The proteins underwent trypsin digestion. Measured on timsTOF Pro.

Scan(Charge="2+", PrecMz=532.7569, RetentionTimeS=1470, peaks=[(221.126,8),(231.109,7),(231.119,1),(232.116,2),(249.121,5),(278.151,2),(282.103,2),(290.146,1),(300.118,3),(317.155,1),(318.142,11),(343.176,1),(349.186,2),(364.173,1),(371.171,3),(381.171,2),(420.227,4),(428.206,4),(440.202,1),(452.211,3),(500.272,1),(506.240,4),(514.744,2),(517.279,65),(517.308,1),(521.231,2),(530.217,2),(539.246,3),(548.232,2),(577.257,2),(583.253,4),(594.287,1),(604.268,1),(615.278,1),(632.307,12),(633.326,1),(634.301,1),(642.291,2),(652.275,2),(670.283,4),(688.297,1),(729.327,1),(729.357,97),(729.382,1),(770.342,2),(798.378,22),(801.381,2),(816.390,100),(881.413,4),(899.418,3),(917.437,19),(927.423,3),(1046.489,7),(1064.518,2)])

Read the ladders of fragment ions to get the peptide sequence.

With m/z 532.7569 and charge 2+, the precursor has a neutral mass of 1063.499 Da.

Starting from water plus a proton (19.018), the y series reads from the C-terminus:
y2 278.151: +259.133 = a gap, perhaps K + M
y3 349.186: +71.035 = A
y4 420.227: +71.041 = A
y5 517.279: +97.052 = P
y6 632.307: +115.028 = D
y7 729.357: +97.050 = P
y8 816.390: +87.033 = S
y9 917.437: +101.047 = T
Subtract the last y ion from the whole peptide (MH+): 147.07 = F

b series, N-terminal residue first, counted from a proton (1.007):
b2 249.121: +248.114 = a gap, perhaps F + T
b ion 548.232: +299.111 = a stretch of undetermined residues

These singly charged ions give only part of the sequence: FTSPDPAA<259.133>.

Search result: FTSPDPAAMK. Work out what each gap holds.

259.133 = MK (calculated 259.135)
Peptide mass: 1063.501 Da (calculated).

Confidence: 0.99
Annotation: 221.126 a2 | 231.109 b2-H2O | 249.121 b2 | 278.151 y2 | 300.118 int. SPD | 318.142 b3-H2O | 349.186 y3 | 371.171 int. PAAM | 420.227 y4 | 452.211 int. PDPAA | 517.279 y5 | 530.217 b5-H2O | 548.232 b5 | 583.253 int. PDPAAM | 615.278 y6-NH3 | 632.307 y6 | 729.357 y7 | 798.378 y8-H2O | 816.390 y8 | 899.418 y9-H2O | 917.437 y9